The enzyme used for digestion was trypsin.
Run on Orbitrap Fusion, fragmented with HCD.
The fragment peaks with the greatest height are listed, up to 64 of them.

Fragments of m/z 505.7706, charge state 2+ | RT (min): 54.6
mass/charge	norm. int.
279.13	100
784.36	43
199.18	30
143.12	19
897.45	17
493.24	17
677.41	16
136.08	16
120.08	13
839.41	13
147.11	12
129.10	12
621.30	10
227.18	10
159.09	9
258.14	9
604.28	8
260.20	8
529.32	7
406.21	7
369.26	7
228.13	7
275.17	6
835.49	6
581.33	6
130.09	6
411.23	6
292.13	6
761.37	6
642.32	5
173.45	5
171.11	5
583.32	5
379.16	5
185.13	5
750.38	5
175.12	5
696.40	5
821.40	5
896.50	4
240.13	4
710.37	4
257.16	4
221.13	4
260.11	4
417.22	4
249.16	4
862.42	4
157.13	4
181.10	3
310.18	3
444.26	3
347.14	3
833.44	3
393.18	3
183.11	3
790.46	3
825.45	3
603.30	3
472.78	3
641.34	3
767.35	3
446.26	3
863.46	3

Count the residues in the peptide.
8 residues in total.

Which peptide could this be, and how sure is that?
ILYQSMQK 0.99

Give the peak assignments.
y1 at 147.11 | y2 at 275.17 | y3 at 406.21 | y4 at 493.24 | y5 at 621.30 | y6 at 784.36 | y7 at 897.45 | b2 at 227.18 | y1-H2O at 129.10 | y1-NH3 at 130.09 | y2-H2O at 257.16 | y2-NH3 at 258.14 | y5-H2O at 603.30 | y5-NH3 at 604.28 | a2 at 199.18 | int. QSM at 347.14 | int. YQS at 379.16 | immonium Y at 136.08

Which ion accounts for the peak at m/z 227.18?
m/z 227.18 is identified as b2, representing the first 2 residues (IL), charge 1+.

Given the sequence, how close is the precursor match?
The theoretical value, m/z 505.7706, yields a relative error of 0.0 ppm.

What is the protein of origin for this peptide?
General transcription factor 3C polypeptide 4 (GTF3C4, Q9UKN8), residues 583 to 590.